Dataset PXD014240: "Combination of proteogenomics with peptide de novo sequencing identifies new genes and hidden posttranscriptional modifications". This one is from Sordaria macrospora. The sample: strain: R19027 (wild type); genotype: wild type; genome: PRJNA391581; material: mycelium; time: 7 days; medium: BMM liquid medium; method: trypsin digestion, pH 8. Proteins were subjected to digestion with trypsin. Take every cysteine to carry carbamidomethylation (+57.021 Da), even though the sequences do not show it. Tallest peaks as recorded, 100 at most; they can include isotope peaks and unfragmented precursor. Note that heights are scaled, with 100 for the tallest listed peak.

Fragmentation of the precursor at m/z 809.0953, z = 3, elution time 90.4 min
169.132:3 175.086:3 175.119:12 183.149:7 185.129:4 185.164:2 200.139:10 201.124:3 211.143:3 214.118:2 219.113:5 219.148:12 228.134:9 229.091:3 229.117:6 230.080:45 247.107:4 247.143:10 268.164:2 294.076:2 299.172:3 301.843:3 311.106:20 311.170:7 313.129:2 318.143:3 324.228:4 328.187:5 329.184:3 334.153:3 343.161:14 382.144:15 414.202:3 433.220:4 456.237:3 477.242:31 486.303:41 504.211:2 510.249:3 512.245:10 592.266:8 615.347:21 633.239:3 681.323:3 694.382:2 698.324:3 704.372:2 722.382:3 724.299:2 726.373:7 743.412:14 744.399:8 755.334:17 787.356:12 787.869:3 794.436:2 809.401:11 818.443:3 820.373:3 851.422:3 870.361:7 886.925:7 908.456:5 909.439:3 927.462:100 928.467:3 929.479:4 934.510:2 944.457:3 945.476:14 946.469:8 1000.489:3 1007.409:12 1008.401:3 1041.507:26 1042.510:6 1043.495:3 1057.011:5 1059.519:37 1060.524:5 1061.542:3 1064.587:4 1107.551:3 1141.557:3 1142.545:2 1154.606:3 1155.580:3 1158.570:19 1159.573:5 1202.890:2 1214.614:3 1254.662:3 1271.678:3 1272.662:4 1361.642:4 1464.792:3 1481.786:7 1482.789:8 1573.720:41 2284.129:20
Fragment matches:
* 927.462 = y7-H2O
* 486.303 = y4
* 1059.519 = y8
* 1041.507 = b9
* 615.347 = y5
* 1158.570 = y9
* 743.412 = y6
* 945.476 = y7
* 219.148 = a2
* 175.119 = y1
* 247.143 = b2
* 512.245 = PVNNS internal
* 1482.789 = y12 isotope
* 183.149 = PL-CO internal
* 726.373 = b6-NH3
* 1481.786 = y12
* 311.170 = PVN internal
* 1042.510 = b9 isotope
* 1060.524 = y8 isotope
* 1159.573 = y9 isotope
* 433.220 = b3
* 324.228 = PLL internal
* 211.143 = PL internal
* 944.457 = b8
* 1154.606 = b10
* 1141.557 = y9-NH3
* 928.467 = y7-H2O isotope
* 299.172 = y5-H2O^2+
* 1464.792 = y12-NH3
* 229.091 = NN internal
* 1271.678 = y10
* 334.153 = FW internal
* 1254.662 = y10-NH3
* 214.118 = VN internal
Putative peptide: VFWPVNNSPLLVNW[+15.9949]QEPTLR (moderate)